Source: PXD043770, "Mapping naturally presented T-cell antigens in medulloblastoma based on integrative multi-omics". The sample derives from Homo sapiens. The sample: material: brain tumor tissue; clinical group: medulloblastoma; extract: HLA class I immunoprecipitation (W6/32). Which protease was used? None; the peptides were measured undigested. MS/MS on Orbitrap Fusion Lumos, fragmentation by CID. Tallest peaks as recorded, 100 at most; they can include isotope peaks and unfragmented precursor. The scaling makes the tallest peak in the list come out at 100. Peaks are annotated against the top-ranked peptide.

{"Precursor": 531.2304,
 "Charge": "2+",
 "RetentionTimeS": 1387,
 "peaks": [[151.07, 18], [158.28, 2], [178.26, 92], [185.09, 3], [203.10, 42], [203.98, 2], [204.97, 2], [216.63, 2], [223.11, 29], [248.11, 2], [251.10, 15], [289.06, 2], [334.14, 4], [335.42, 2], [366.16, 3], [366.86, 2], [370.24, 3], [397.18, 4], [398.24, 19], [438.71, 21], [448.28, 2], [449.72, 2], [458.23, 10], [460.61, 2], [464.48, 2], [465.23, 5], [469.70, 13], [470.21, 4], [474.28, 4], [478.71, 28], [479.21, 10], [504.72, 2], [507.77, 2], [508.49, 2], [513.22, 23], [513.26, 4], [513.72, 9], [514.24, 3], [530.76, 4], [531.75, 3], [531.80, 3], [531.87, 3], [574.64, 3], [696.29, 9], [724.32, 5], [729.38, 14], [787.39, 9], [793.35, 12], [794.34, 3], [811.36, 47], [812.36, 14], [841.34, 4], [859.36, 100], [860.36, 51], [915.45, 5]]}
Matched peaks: y2 = 203.10, y3 = 366.16, y6 = 724.32, y7 = 811.36, b2 = 251.10, b6 = 696.29, b7 = 859.36, b8(2+) = 478.71, y2-H2O = 185.09, y7-H2O = 793.35, y7-H2O(2+) = 397.18, b7-H2O = 841.34, b8-H2O(2+) = 469.70, a2 = 223.11, b8-H2O(2+) 13C = 470.21, b8(2+) 13C = 479.21, y7-H2O 13C = 794.34, y7 13C = 812.36, b7 13C = 860.36
Suggested sequence: SYSSRDYPS - 99%
Modifications: none | Molecular formula: C45H64N12O18 | Error: +0.1 ppm | Share of listed intensity explained: 58% | Bond coverage: 5 of 8 | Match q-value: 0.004 | Stretches of unproven order: S1-Y2, S4-D6